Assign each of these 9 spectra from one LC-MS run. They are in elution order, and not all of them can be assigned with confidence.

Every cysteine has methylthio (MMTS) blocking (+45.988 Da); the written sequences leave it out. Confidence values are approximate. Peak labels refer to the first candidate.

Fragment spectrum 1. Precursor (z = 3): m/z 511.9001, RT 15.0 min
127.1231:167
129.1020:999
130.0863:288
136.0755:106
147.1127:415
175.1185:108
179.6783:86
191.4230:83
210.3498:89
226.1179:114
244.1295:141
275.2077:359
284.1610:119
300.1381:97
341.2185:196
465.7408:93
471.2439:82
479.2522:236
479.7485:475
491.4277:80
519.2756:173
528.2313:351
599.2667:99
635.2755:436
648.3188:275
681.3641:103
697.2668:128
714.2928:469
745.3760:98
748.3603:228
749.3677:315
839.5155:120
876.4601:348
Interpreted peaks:
y1 147.1127
y2 275.2077
y4 519.2756
y5 648.3188
y6 749.3677
b2 284.1610
b4 528.2313
b5 599.2667
b5++ 300.1381
b6 714.2928
y1-H2O 129.1020
y1-NH3 130.0863
b6-NH3 697.2668
a1 127.1231
internal-DK 244.1295
Candidate: [Delta:H(2)C(2)]-KEEDADATEEDKK (confidence 0.80); alternatively other (confidence 0.20)

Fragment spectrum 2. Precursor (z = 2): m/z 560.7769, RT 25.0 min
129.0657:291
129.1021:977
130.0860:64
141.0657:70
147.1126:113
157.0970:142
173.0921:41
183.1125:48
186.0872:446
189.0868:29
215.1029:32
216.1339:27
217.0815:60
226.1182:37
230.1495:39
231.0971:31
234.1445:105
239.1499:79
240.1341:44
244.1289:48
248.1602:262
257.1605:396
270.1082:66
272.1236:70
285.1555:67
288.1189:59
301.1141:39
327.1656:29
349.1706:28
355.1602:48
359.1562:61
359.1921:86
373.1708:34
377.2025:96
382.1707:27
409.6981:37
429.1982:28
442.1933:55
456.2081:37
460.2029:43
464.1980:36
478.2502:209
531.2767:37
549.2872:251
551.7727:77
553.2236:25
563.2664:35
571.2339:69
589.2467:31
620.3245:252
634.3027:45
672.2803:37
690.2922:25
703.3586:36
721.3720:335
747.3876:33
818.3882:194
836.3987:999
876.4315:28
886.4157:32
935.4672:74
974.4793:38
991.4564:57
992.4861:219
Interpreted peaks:
y1 147.1126
y2 248.1602
y3 377.2025
y4 478.2502
y5 549.2872
y6 620.3245
y7 721.3720
y8 836.3987
y9 935.4672
y10 992.4861
b2 129.0657
b3 186.0872
b4 285.1555
y1-H2O 129.1021
y1-NH3 130.0860
y2-H2O 230.1495
y3-H2O 359.1921
y5-H2O 531.2767
y7-H2O 703.3586
y8-H2O 818.3882
y8-H2O++ 409.6981
y10-H2O 974.4793
b5-H2O 382.1707
a4 257.1605
p-H2O++ 551.7727
internal-GV 157.0970
internal-TA 173.0921
internal-DT-CO 189.0868
internal-VD 215.1029
internal-DT 217.0815
internal-TAA-H2O 226.1182
internal-TE 231.0971
internal-TAA 244.1289
internal-DTA-H2O 270.1082
internal-GVD 272.1236
internal-DTA 288.1189
internal-DTAA 359.1562
internal-GVDT 373.1708
Candidate: GAGVDTAATETK (confidence 0.99)
Modifications: none

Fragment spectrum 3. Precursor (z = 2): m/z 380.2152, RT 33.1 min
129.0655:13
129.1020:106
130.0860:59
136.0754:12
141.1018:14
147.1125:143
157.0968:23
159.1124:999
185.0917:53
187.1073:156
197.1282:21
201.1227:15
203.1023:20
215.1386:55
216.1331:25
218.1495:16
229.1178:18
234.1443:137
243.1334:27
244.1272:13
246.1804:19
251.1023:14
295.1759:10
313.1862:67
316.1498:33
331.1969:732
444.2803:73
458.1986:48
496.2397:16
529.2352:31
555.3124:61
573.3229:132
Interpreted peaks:
y1 147.1125
y2 234.1443
y3 331.1969
y4 444.2803
y5 573.3229
b2 187.1073
b3 316.1498
y1-H2O 129.1020
y1-NH3 130.0860
y2-H2O 216.1331
y3-H2O 313.1862
y5-H2O 555.3124
a2 159.1124
internal-PS-CO 157.0968
internal-PS 185.0917
internal-VE-CO 201.1227
internal-EI-CO 215.1386
internal-VE 229.1178
internal-EI 243.1334
Candidate: SVEIPSK (confidence 0.99)
Modifications: none

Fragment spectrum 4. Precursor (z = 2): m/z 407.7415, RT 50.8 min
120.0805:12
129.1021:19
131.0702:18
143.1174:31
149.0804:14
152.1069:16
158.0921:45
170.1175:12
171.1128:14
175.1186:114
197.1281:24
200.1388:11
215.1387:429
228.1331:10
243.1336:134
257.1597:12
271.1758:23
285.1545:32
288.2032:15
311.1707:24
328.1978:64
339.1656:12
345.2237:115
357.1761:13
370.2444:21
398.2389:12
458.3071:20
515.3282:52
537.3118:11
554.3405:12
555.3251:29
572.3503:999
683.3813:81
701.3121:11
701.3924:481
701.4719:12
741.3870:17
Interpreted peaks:
y1 175.1186
y2 288.2032
y3 345.2237
y4 458.3071
y5 515.3282
y6 572.3503
y7 701.3924
b2 243.1336
b4 357.1761
y1-NH3 158.0921
y2-NH3 271.1758
y3-NH3 328.1978
y6-NH3 555.3251
y7-H2O 683.3813
b4-H2O 339.1656
a2 215.1387
internal-GI-CO 143.1174
internal-GI 171.1128
internal-GGI 228.1331
internal-GGIG 285.1545
Candidate: LEGGIGLR (confidence 0.99)
Modifications: none

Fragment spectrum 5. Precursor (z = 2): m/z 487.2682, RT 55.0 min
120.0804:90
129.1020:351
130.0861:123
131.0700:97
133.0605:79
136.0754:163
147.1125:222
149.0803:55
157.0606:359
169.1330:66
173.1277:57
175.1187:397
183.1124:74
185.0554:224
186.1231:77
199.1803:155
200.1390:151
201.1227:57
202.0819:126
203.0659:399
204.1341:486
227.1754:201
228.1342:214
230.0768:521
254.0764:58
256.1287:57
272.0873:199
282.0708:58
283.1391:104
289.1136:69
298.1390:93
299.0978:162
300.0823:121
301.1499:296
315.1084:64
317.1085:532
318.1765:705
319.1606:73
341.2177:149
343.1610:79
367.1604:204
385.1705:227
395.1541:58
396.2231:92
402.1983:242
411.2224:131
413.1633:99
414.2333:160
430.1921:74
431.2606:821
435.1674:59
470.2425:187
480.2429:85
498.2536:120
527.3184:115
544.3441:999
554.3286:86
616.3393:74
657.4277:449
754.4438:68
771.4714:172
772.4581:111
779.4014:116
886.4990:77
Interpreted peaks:
y1 147.1125
y2 204.1341
y3 318.1765
y4 431.2606
y5 544.3441
y6 657.4277
y7 771.4714
y8 886.4990
b2 203.0659
b3 317.1085
b4 430.1921
y1-H2O 129.1020
y1-NH3 130.0861
y2-H2O 186.1231
y3-NH3 301.1499
y4-NH3 414.2333
y5-NH3 527.3184
y7-NH3 754.4438
b2-H2O 185.0554
b3-H2O 299.0978
b3-NH3 300.0823
b4-NH3 413.1633
a3 289.1136
a4 402.1983
internal-IL-CO 199.1803
internal-NI-CO 200.1390
internal-N[Deamidated]N-CO 202.0819
internal-IL 227.1754
internal-NI 228.1342
internal-N[Deamidated]N 230.0768
internal-NIL 341.2177
internal-N[Deamidated]NI 343.1610
Candidate: SN[Deamidated]NILLNGK (confidence 0.80); alternatively SNN[Deamidated]ILLNGK (confidence 0.15)
Too few site-determining ions to place the modification firmly.

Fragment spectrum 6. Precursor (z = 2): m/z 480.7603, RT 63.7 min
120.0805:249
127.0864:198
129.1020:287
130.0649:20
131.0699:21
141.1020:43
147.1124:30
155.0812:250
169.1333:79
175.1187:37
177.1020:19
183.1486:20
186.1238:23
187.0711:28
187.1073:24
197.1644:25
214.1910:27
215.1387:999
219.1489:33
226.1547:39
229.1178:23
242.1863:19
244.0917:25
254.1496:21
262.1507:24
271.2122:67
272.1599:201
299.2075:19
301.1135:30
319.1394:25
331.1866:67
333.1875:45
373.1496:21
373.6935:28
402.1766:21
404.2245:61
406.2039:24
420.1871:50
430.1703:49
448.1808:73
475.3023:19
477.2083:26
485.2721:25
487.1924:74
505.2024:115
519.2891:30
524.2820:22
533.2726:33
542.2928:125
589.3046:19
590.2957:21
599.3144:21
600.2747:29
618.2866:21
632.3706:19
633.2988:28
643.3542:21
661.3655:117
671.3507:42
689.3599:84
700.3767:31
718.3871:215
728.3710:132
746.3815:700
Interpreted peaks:
y2 215.1387
y3 272.1599
y6 533.2726
b2 242.1863
b3 299.2075
b5 485.2721
b6 542.2928
b7 689.3599
b8 746.3815
b8++ 373.6935
y3-H2O 254.1496
b6-H2O 524.2820
b7-H2O 671.3507
b8-H2O 728.3710
a2 214.1910
a3 271.2122
a7 661.3655
a8 718.3871
internal-GP-CO 127.0864
internal-GP 155.0812
internal-GE 187.0711
internal-GEG 244.0917
internal-GEGG 301.1135
internal-GGFG 319.1394
Imm-F 120.0805
Candidate: KIGEGGFGPV (confidence 0.99)
Modifications: none

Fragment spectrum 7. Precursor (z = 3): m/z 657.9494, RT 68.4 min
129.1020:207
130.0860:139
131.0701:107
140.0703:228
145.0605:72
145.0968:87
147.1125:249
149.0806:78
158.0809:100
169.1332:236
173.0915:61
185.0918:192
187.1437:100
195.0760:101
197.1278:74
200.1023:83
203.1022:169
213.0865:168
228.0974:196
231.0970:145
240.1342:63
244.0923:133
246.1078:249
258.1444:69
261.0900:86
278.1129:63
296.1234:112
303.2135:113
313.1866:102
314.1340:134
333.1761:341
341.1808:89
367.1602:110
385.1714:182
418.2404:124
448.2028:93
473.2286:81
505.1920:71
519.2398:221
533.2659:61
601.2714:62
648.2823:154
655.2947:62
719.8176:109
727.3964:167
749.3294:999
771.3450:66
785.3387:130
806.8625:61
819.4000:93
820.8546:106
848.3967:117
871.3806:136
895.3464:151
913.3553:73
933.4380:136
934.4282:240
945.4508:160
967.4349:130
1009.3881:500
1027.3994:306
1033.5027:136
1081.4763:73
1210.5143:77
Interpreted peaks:
y1 147.1125
y3 333.1761
y4 448.2028
y5 519.2398
y6 648.2823
y7 749.3294
y8 848.3967
y9 945.4508
y9++ 473.2286
y11 1210.5143
y12++ 655.2947
y13++ 719.8176
y14++ 785.3387
y15++ 820.8546
y16++ 871.3806
b2 231.0970
b8 913.3553
b9 1027.3994
y1-H2O 129.1020
y1-NH3 130.0860
y2-H2O 258.1444
b2-H2O 213.0865
b3-H2O 314.1340
b4-H2O 385.1714
b8-H2O 895.3464
b9-H2O 1009.3881
a2 203.1022
internal-TA-CO 145.0968
internal-PV-CO 169.1332
internal-TA 173.0915
internal-PV 197.1278
internal-ADG 244.0923
internal-ME 261.0900
Candidate: ETTAMEVENPVTEADGEK + a sodium ion in place of a proton (+21.982 Da) (site open) (confidence 0.90)

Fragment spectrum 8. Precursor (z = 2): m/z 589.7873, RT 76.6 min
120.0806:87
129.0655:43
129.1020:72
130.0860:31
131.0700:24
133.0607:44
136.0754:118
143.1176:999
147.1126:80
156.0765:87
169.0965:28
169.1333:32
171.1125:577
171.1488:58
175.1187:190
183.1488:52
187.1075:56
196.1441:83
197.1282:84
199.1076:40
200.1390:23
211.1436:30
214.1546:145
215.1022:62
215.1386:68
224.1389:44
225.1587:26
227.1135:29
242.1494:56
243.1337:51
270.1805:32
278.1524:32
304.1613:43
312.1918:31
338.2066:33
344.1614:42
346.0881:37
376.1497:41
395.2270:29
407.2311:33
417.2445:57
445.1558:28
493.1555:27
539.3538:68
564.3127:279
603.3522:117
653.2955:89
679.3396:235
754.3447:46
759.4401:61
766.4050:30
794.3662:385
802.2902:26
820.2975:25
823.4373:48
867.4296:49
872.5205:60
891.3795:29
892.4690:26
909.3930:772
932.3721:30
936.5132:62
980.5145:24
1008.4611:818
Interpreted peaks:
y1 175.1187
y2 304.1613
y3 417.2445
y4 564.3127
y5 679.3396
y6 794.3662
y7 909.3930
y8 1008.4611
b2 171.1125
b3 270.1805
y7-H2O 891.3795
a2 143.1176
internal-VD-CO 187.1075
internal-VD 215.1022
internal-LE-CO 215.1386
internal-LE 243.1337
internal-DDD 346.0881
internal-VDDD 445.1558
internal-DDDF 493.1555
Imm-F 120.0806
Candidate: AVVDDDFLER (confidence 0.99)
Modifications: none

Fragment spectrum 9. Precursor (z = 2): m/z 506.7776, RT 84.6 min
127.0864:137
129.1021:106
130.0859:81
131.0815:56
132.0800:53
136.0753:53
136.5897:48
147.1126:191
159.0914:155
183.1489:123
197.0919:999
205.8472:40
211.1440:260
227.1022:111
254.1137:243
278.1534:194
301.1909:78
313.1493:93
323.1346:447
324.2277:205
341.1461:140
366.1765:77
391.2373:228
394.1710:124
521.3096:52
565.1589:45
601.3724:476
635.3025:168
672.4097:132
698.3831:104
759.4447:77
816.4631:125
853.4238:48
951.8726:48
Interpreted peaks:
y1 147.1126
y2 278.1534
y3 391.2373
y5 601.3724
y5++ 301.1909
y6 672.4097
y7 759.4447
y8 816.4631
b2 197.0919
b3 254.1137
b4 341.1461
y1-H2O 129.1021
y1-NH3 130.0859
b4-H2O 323.1346
b5-H2O 394.1710
a4 313.1493
internal-PL-CO 183.1489
internal-PL 211.1440
internal-PLI 324.2277
Candidate: VN[Ammonia-loss]GSAPLIMK (confidence 0.75); alternatively other (confidence 0.25)

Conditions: Species of origin: Marchantia polymorpha. For digestion, trypsin was used. MS2 spectra: HCD, acquired on Orbitrap Exploris 480.